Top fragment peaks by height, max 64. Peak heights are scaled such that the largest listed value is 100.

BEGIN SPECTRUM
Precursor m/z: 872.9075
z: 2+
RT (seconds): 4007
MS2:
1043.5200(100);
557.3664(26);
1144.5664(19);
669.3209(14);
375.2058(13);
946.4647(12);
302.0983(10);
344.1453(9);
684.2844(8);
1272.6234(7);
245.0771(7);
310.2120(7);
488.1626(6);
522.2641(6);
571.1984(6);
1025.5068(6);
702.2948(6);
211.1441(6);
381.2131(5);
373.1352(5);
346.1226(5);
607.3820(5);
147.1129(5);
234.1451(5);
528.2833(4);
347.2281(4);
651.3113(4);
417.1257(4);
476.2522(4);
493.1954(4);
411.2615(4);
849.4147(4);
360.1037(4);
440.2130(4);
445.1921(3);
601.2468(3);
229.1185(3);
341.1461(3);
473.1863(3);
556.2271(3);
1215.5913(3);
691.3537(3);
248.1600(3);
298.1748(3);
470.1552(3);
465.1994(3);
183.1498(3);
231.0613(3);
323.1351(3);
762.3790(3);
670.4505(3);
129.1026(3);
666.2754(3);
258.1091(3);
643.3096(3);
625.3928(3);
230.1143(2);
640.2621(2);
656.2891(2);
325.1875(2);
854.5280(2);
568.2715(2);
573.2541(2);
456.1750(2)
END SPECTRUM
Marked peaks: 129.1026 y1-H2O | 147.1129 y1 | 229.1185 b2 | 230.1143 internal-GAT | 231.0613 internal-DD | 245.0771 internal-DE | 258.1091 internal-EGA | 302.0983 internal-DEG | 344.1453 b3 | 360.1037 internal-DDE | 373.1352 internal-DEGA | 375.2058 y3 | 417.1257 internal-DDEG | 440.2130 internal-PPSAS | 445.1921 a4 | 473.1863 b4 | 476.2522 y4 | 522.2641 y11²⁺ | 573.2541 a6 | 601.2468 b6 | 684.2844 b7-H2O | 702.2948 b7 | 762.3790 y8 | 849.4147 y9 | 946.4647 y10 | 1025.5068 y11-H2O | 1043.5200 y11 | 1144.5664 y12 | 1272.6234 y14
Interpretation: LDDEGATPPSASGATPMK
Confidence in the match: 0.99
Other candidates: none close
PTMs: none | Theoretical neutral mass: 1743.7985 Da | Precursor error: +1.1 ppm | Intensity explained: 62% | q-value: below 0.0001 | Source protein: Uncharacterized protein (LtaPh_3535400, A0A640KU25) | Precursor neutral mass: 1743.800 Da | Stretches of unproven order: L1-D2, G5-A6, A11-A14, P16-M17

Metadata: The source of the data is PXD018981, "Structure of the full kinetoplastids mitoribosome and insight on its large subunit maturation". Species in the dataset: Leishmania tarentolae and Trypanosoma cruzi cruzi. The protease used was trypsin. Acquired on Q Exactive with HCD.